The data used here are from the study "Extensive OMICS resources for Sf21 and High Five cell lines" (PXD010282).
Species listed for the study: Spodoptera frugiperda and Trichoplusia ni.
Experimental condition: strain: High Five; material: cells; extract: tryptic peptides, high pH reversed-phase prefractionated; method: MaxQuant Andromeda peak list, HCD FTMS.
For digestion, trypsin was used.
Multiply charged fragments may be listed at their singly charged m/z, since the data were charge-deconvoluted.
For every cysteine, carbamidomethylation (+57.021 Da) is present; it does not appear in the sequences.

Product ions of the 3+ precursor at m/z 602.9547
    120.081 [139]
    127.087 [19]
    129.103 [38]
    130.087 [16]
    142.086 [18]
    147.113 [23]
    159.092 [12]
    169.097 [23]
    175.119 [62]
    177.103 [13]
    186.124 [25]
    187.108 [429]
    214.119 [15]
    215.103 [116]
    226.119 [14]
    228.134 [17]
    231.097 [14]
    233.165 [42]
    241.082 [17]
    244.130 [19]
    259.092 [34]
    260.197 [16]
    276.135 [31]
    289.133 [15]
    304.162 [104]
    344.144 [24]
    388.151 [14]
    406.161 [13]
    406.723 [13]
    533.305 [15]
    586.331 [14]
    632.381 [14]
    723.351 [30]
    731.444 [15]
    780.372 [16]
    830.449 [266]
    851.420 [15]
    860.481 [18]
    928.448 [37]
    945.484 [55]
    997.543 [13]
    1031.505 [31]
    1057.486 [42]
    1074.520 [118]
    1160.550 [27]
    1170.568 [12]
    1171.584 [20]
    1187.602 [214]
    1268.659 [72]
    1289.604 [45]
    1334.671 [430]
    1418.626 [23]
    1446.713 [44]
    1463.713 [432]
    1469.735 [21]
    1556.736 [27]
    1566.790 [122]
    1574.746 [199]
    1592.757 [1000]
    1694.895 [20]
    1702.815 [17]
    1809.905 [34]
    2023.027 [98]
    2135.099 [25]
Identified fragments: 175.119: y1 | 304.162: y2 | 830.449: y6 | 945.484: y7 | 1074.520: y8 | 1187.602: y9 | 1334.671: y10 | 1463.713: y11 | 1592.757: y12 | 215.103: b2 | 344.144: b3 | 406.723: y6-H2O++ | 928.448: y7-NH3 | 1057.486: y8-NH3 | 1170.568: y9-NH3 | 723.351: y11-H2O++ | 1574.746: y12-H2O | 187.108: a2 | 231.097: int. EE-CO | 241.082: int. EE-H2O | 259.092: int. EE | 388.151: int. EEF-H2O | 406.161: int. EEF | 120.081: imm. F
Suggested sequence: DVEEFLEDQRLEER
Estimated probability: 0.99
Mods: none
Monoisotopic mass: 1805.8432 Da
Precursor error: -0.5 ppm
Explained intensity: 78%
Backbone bonds with an ion: 9 of 13
Precursor neutral mass: 1805.842 Da